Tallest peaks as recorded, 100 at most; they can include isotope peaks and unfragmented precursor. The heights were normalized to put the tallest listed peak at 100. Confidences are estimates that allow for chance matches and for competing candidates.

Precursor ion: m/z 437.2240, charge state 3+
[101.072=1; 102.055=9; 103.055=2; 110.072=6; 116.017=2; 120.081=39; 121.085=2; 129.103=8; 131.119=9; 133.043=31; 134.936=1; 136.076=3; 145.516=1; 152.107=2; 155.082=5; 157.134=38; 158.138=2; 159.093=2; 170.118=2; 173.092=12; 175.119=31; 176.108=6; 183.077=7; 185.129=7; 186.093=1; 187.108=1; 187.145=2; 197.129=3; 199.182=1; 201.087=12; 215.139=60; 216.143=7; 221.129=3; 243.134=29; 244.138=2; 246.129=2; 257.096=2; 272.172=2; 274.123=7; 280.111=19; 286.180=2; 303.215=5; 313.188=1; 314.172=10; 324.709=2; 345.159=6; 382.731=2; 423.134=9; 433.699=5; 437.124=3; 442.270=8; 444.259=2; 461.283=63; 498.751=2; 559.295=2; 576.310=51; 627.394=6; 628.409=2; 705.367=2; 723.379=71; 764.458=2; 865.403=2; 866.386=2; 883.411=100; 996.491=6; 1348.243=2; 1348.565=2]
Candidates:
#1 LEALC[Carbamidomethyl]FDGTKR | almost certain, 99%
Chemical formula: C56H92N16O18S
Calculated monoisotopic mass: 1308.6496 Da
Matched intensity: 85%
Cleavages seen: 8 of 10
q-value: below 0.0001
Protein: Eukaryotic translation initiation factor 1A (BJF96_g3786, A0A2J8CMQ3)
Protein positions: 47-57
Measured neutral mass: 1308.650 Da
Stretches of unproven order: L1-E2, G8-T9
What each peak is: y7+ at 883.41 | y6+ at 723.38 | y4+ at 461.28 | a2+ at 215.14 | y5+ at 576.31 | imm F at 120.08 | int. AL-CO at 157.13 | imm C(cam) at 133.04 | y1+ at 175.12 | b2+ at 243.13 | int. EA-CO at 173.09 | int. EA at 201.09 | b3+ at 314.17 | imm E at 102.06 | int. C[Carbamidomethyl]FD at 423.13 | int. LC[Carbamidomethyl] at 274.12 | a2+ isotope at 216.14 | int. AL at 185.13 | int. EA-H2O at 183.08 | y8+ at 996.49 | int. ALC[Carbamidomethyl] at 345.16 | y7-NH3++ at 433.70 | y2+ at 303.22 | y7-NH3+ at 866.39 | y6-H2O+ at 705.37 | y8++ at 498.75 | a3+ at 286.18 | int. LC[Carbamidomethyl]-CO at 246.13 | y4-NH3+ at 444.26 | imm F isotope at 121.09 | y7-H2O+ at 865.40 | int. AL-CO isotope at 158.14 | b2+ isotope at 244.14

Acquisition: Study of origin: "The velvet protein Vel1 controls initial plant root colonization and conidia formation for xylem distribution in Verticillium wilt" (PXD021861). The sample originates from Verticillium dahliae JR2. Sample details: strain: JR2; material: mycelium; medium: potato dextrose medium; time: 72 h growth; extract: GFP-Trap affinity pull-down. Cleaved with trypsin. The mass spectrometer used for acquisition was Q Exactive HF. Where isotope peaks gave a fragment's charge, it was converted to its singly charged m/z.